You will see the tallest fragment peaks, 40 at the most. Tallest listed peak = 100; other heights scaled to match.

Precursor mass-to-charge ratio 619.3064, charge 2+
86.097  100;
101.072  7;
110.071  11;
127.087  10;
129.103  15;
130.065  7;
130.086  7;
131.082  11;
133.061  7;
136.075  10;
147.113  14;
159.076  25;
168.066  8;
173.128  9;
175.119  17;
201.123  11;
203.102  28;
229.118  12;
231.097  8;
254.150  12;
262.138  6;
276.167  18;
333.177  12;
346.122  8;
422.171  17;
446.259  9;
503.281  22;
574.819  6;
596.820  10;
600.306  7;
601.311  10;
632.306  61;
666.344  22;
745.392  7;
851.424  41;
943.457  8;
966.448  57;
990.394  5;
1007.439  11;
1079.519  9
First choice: ASLDGQYGLE(cam)K
P(correct): 90%
Modified residues: carbamidomethylation on E10
Share of listed intensity explained: 59%
Source protein: Outer membrane porin F (oprF, P13794)
Stretches of unproven order: A1-S2, G5-Q6
Peak identities:
86.097: immonium L/I
966.448: y8
851.424: y7
159.076: b2
666.344: y5
503.281: y4
129.103: y1-18
147.113: y1
254.150: b3-18
333.177: y2
229.118: internal LD
201.123: internal SL
131.082: a2
136.075: immonium Y
446.259: y3
173.128: internal SL-28
101.072: immonium Q
130.086: y1-17

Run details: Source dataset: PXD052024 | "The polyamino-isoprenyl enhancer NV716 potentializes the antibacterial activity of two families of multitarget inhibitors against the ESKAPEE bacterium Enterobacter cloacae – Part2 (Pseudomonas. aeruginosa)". Source organism: Pseudomonas aeruginosa BWHPSA046. The proteins had been digested by trypsin. Run on Q Exactive Plus. Peaks come from MaxQuant's processed lists, in which most multiply charged fragments are given as 1+.